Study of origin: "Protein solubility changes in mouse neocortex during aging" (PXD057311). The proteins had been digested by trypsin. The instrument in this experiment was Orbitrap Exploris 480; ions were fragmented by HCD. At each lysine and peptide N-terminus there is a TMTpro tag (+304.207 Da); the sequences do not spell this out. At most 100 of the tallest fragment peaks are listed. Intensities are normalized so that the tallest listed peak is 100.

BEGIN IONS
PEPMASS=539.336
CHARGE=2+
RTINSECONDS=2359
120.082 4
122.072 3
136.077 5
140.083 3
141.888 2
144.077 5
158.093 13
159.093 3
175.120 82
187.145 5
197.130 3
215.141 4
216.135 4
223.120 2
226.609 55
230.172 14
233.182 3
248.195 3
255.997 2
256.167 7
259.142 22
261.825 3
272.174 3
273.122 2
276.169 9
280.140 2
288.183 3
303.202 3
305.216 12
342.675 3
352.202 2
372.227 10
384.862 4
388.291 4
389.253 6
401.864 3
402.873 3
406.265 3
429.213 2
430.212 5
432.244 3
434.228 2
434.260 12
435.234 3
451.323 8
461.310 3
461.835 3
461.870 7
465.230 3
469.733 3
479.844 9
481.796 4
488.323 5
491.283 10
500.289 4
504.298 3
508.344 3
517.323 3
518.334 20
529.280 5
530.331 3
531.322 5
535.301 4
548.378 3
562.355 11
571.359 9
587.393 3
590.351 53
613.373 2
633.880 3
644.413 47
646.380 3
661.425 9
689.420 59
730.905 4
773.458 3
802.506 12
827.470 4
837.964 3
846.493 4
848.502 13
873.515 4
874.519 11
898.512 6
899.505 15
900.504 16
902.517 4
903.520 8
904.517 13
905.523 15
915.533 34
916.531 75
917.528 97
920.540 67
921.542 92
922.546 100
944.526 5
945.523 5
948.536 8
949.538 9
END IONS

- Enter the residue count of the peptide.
  Its length is 7 residues.

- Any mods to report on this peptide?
  No reportable modification.

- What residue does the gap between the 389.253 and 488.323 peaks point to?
  Observed 99.070, residue mass 99.068, matched to valine (V).

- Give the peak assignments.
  {"158.09": "y1-NH3", "175.12": "y1", "256.17": "internal GVV", "259.14": "y2-NH3", "276.17": "y2", "305.22": "intact tag", "372.23": "y3-NH3", "389.25": "y3", "406.27": "a1", "434.26": "b1", "488.32": "y4", "491.28": "b2", "530.33": "prec-H2O^2", "562.36": "a3", "587.39": "y5", "590.35": "b3", "644.41": "y6", "661.43": "a4", "689.42": "b4", "802.51": "b5"}

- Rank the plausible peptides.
  EGVVITR
Probability correct: 99%

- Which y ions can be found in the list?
  y1, y2, y3, y4, y5 and y6.

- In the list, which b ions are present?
  b1, b2, b3, b4 and b5.